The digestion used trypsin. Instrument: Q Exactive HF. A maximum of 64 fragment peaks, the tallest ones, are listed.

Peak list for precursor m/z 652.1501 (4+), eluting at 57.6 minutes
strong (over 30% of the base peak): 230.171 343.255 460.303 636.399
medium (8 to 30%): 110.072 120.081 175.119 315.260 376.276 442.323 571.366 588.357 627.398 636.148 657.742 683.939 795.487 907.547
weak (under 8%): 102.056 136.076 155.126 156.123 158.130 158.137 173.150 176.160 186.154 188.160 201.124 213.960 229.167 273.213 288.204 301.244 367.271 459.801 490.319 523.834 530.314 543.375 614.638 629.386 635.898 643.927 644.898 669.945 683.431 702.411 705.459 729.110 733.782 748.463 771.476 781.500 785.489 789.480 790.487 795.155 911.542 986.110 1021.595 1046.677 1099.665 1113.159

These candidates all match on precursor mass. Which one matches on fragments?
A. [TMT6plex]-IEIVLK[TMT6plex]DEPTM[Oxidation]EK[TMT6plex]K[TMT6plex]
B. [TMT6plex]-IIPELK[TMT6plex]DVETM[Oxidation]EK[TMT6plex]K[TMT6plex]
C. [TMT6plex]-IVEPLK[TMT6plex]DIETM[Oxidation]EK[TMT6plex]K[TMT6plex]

C ([TMT6plex]-IVEPLK[TMT6plex]DIETM[Oxidation]EK[TMT6plex]K[TMT6plex]).

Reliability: near certain, 99%
Assigned peaks: 102.06 = E immonium, 230.17 = intact tag, 315.26 = a1, 343.26 = b1, 367.27 = y2++, 376.28 = y1, 442.32 = b2, 543.38 = a3, 571.37 = b3, 627.40 = b7++, 636.15 = p-CH4SO++++, 636.40 = p-CH4SO++++ 13C, 683.43 = int(PLK[TMT6plex]D), 683.94 = b8++, 748.46 = b9++, 781.50 = b5